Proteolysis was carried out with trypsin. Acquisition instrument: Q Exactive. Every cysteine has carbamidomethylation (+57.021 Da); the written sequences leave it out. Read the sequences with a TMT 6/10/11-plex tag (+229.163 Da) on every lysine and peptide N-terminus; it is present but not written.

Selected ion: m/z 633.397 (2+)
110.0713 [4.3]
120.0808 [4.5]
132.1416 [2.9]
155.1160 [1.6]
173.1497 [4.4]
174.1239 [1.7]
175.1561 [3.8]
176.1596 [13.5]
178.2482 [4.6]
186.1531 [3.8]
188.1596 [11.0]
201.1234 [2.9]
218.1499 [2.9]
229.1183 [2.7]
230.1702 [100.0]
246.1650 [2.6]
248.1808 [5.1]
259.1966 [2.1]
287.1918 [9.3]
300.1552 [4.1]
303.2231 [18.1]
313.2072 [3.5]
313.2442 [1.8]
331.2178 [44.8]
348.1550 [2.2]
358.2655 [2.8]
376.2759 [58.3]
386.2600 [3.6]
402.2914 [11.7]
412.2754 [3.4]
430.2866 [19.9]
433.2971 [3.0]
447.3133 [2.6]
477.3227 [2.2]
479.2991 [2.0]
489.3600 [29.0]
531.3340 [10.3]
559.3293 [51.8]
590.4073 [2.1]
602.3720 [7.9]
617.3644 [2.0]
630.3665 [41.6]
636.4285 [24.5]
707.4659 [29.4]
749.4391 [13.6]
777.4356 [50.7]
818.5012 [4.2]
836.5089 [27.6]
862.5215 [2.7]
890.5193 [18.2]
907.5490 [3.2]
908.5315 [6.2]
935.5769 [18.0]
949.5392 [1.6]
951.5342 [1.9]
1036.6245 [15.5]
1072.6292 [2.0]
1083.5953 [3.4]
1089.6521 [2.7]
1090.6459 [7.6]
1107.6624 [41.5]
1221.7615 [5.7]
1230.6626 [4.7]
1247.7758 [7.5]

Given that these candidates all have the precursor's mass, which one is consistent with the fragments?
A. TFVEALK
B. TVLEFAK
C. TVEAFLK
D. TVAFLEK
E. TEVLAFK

Pick C, TVEAFLK.

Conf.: confident, 99%
Peak identities:
mz,ion
230.1702,tag ion
376.2759,y1
559.3293,b3
777.4356,b5
331.2178,b1
630.3665,b4
707.4659,y4
489.3600,y2
836.5089,y5
636.4285,y3
430.2866,b2
890.5193,b6
303.2231,a1
935.5769,y6
749.4391,a5
402.2914,a2
531.3340,a3
602.3720,a4
120.0808,F immonium
818.5012,y5-18
300.1552,int. VEA
412.2754,b2-18
201.1234,int. VE-28
358.2655,y1-18
862.5215,a6
229.1183,int. VE
348.1550,int. EAF